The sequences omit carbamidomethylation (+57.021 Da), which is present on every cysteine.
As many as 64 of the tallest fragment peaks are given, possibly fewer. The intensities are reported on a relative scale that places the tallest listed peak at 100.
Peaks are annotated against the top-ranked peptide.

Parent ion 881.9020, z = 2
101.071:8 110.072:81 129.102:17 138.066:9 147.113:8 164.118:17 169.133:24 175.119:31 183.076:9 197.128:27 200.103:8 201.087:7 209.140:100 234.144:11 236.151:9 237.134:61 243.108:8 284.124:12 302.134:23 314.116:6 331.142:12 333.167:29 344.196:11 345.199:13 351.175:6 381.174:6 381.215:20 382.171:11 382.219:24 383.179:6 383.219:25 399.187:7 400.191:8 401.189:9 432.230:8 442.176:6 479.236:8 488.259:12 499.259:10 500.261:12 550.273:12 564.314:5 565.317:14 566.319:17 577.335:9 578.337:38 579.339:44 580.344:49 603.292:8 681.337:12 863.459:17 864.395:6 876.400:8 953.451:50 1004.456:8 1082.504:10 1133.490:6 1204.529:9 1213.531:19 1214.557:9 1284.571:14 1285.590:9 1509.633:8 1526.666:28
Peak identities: 175.12 (y1), 953.45 (y8), 1213.53 (y10), 1284.57 (y11), 1526.67 (y13), 237.13 (b2), 351.18 (b3), 479.24 (b4), 550.27 (b5), 1509.63 (y13-NH3), 333.17 (b3-H2O), 209.14 (a2), 200.10 (int(QA)), 243.11 (int(NQ)), 331.14 (int(QAM)), 101.07 (imm. Q), 110.07 (imm. H)
Likeliest peptide: HVNQAMEPTFSQSMR (0.99)
Chemical formula: C73H115N23O24S2
Monoisotopic mass: 1761.7927 Da
Mass error: -1.8 ppm
Share of listed intensity explained: 43%
Backbone bonds with an ion: 6 of 14
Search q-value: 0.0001
Species: Neurospora crassa

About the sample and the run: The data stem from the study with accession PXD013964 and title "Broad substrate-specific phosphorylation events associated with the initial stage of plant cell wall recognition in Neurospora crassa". The sample was obtained from Neurospora crassa. Recorded for this sample: strain: FGSC 2489; genotype: wild type; medium: Vogel's salts, pre-grown on 2% sucrose; treatment: glucomannodextrins; dose: 2 mM; time: 2 minute. The protease here was trypsin. Run on Q Exactive.